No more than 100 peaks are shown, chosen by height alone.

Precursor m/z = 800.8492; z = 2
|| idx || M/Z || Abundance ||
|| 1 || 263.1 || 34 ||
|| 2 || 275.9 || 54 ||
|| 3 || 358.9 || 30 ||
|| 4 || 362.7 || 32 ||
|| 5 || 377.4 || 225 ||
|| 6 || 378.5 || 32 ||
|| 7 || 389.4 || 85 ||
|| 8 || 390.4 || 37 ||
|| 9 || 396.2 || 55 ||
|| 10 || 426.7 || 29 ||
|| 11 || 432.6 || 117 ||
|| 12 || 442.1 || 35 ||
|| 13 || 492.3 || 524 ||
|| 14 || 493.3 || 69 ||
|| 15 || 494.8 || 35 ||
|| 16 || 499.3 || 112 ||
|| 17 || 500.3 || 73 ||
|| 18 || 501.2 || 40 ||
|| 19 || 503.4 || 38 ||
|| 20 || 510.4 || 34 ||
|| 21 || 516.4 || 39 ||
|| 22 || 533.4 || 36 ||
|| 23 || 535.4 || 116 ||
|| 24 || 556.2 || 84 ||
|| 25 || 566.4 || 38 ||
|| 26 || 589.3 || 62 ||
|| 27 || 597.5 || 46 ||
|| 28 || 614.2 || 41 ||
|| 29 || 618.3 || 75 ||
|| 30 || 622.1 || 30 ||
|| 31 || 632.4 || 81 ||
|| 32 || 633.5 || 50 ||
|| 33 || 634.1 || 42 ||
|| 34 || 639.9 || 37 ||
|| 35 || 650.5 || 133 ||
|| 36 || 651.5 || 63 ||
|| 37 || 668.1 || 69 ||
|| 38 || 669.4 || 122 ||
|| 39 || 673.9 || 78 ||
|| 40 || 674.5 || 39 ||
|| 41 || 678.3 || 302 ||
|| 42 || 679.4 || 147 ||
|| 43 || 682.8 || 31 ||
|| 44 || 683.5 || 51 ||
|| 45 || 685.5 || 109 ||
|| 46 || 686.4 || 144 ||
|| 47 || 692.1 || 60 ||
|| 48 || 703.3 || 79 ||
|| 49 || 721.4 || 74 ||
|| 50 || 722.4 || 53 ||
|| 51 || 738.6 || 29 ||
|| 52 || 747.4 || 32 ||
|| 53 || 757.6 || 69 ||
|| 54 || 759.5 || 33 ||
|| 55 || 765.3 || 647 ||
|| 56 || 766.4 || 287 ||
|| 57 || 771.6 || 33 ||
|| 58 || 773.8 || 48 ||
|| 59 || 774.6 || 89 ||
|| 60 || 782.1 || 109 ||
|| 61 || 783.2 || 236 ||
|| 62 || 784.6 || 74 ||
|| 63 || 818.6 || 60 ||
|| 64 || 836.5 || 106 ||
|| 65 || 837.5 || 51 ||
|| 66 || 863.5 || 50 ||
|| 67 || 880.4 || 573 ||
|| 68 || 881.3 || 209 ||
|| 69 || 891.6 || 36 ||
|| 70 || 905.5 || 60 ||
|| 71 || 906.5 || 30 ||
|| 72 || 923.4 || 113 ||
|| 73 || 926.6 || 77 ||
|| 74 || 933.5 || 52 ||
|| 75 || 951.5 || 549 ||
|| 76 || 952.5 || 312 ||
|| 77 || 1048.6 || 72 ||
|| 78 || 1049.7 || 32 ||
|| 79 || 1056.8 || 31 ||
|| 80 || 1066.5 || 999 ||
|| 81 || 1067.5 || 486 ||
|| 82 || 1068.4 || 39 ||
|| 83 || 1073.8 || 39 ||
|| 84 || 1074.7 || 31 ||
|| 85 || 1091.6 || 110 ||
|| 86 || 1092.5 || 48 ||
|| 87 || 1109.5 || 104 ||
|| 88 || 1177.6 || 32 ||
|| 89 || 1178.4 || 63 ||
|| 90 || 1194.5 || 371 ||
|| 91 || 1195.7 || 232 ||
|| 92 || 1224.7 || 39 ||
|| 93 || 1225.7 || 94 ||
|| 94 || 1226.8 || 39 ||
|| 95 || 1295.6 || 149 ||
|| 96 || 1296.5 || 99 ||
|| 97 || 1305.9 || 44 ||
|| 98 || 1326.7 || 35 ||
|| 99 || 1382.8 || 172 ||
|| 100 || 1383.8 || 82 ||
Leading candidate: FASTQDADSWDTTR [very high]
Formula: C67H97N19O27 | Monoisotopic mass: 1599.6801 Da | Matched intensity: 69% | Bonds covered: 10 of 13 | Protein match: Oligopeptide-binding lipoprotein (SLIV_11120, A0ABN4DRC7) | Location: 69-82 | Species: Streptomyces lividans
Peak assignments: y9 (1066.5); y6 (765.3); y7 (880.4); y8 (951.5); y4 (492.3); y9 iso1 (1067.5); y10 (1194.5); y8 iso1 (952.5); y5 (678.3); y6 iso1 (766.4); y10 iso1 (1195.7); y3 (377.4); y7 iso1 (881.3); y12 (1382.8); y11 (1295.6); y5 iso1 (679.4); b6 (650.5); b5 (535.4); b9 (923.4); b10-H2O (1091.6); b8 (836.5); b10 (1109.5); y11 iso1 (1296.5); y12 iso1 (1383.8); b6-H2O (632.4); b7-H2O (703.3); b7 (721.4); y9-H2O (1048.6); y4 iso1 (493.3); b6 iso1 (651.5); b9-H2O (905.5); y8-H2O (933.5); b8 iso1 (837.5); y7-NH3 (863.5); b11 (1224.7); y3 iso1 (378.5); y10-NH3 (1177.6); y6-H2O (747.4); y9-H2O iso1 (1049.7)

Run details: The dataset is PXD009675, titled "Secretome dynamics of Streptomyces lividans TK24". Species sampled: Streptomyces lividans TK24. Sample conditions: strain: TK24; material: culture supernatant (secretome); medium: minimal medium; time: late-log exponential phase; method: in-solution digestion. The proteins were cleaved with trypsin. The spectra were recorded with CID fragmentation. Low-resolution MS/MS; allow 0.5 m/z on fragment masses.